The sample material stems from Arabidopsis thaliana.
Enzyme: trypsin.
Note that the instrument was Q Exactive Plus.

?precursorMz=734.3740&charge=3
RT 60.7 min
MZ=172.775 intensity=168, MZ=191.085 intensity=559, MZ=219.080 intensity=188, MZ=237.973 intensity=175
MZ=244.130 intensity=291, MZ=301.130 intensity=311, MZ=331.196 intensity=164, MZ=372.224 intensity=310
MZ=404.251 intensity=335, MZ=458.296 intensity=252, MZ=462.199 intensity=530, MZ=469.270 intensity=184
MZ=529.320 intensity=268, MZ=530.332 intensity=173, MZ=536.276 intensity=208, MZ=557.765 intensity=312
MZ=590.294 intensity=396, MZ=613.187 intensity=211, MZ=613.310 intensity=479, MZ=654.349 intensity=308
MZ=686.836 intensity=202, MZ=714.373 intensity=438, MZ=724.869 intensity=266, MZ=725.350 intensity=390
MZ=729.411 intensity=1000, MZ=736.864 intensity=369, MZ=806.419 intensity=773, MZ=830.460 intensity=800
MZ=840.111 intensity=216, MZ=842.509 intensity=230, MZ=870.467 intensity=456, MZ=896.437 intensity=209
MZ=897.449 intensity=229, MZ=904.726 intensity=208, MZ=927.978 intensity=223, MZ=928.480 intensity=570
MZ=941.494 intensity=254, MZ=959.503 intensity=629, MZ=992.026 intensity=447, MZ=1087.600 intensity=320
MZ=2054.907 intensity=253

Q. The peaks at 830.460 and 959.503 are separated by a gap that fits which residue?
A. The residue matching the gap of 129.043 is glutamate (E), residue mass 129.043.

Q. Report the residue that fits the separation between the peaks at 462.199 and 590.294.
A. The spacing comes out at 128.095. That corresponds to lysine (K), residue mass 128.095.

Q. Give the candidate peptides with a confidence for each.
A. SMKDKPSPQDKETPEVSGLK 0.99

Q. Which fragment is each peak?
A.
191.085  a2
219.080  b2
244.130  internal KD
372.224  internal KDK
404.251  y4
462.199  b4
557.765  b10²⁺
590.294  b5
714.373  y13²⁺
729.411  y7
736.864  b13²⁺
806.419  y15²⁺
830.460  y8
870.467  y16²⁺
927.978  y17²⁺
941.494  y9-H2O
959.503  y9
992.026  y18²⁺
1087.600  y10

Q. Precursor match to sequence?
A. The m/z calculates to 734.3755, so the error is -2.0 ppm.